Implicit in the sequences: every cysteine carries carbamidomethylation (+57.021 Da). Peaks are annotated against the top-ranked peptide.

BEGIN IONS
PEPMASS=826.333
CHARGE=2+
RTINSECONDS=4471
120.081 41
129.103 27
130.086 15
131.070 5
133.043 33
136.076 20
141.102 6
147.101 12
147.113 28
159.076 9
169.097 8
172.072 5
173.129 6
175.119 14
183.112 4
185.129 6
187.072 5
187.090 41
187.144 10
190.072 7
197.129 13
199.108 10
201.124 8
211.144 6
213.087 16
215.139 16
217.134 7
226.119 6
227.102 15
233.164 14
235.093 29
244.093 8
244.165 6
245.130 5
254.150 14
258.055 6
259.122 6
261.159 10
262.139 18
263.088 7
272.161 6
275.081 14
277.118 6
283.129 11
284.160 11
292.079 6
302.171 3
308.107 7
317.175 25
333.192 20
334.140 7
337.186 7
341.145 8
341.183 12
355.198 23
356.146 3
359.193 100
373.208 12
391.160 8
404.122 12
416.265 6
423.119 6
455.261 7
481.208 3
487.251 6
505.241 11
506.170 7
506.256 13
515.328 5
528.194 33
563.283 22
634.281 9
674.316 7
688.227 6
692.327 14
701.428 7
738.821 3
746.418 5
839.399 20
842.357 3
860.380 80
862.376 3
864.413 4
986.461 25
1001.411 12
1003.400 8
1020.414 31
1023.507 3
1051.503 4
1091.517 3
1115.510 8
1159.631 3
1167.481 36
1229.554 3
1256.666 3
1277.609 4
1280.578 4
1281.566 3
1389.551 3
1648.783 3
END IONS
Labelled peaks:
| m/z | ion |
|---|---|
| 147.113 | y(1) |
| 262.139 | y(2) |
| 359.193 | y(3) |
| 506.256 | y(4) |
| 563.283 | y(5) |
| 692.327 | y(6) |
| 839.399 | y(7) |
| 986.461 | y(8) |
| 1115.510 | y(9) |
| 1229.554 | y(10) |
| 263.088 | b(2) |
| 423.119 | b(3) |
| 129.103 | y(1)-H2O |
| 130.086 | y(1)-NH3 |
| 341.183 | y(3)-H2O |
| 674.316 | y(6)-H2O |
| 235.093 | a(2) |
| 334.140 | internal FEG |
| 391.160 | internal NEF |
| 404.122 | internal CNE |
| 481.208 | internal FFEG |
| 120.081 | immonium F |
| 133.043 | immonium C(cam) |
Best candidate: MMCNEFFEGFPDK - 0.99
Theoretical neutral mass: 1650.6517 Da
Share of listed intensity explained: 36%
Backbone bonds with an ion: 11 of 12
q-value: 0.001
Protein match: Protein S100 (JEQ12_000901, A0A6P3DZN7)
Precursor neutral mass: 1650.651 Da
Peptide ends: one end was not made by the enzyme
Order not fixed by the main ion series: none

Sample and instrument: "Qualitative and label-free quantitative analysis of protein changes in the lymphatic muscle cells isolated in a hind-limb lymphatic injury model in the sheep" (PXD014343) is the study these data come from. Organism of origin: Ovis aries. The sample: material: primary lymphatic muscle cells (cultured); medium: DMEM high glucose with 10% fetal bovine serum; pooling: cells pooled from three sheep by leg of origin. Peptides were generated by digestion with trypsin. Data acquired on Q Exactive.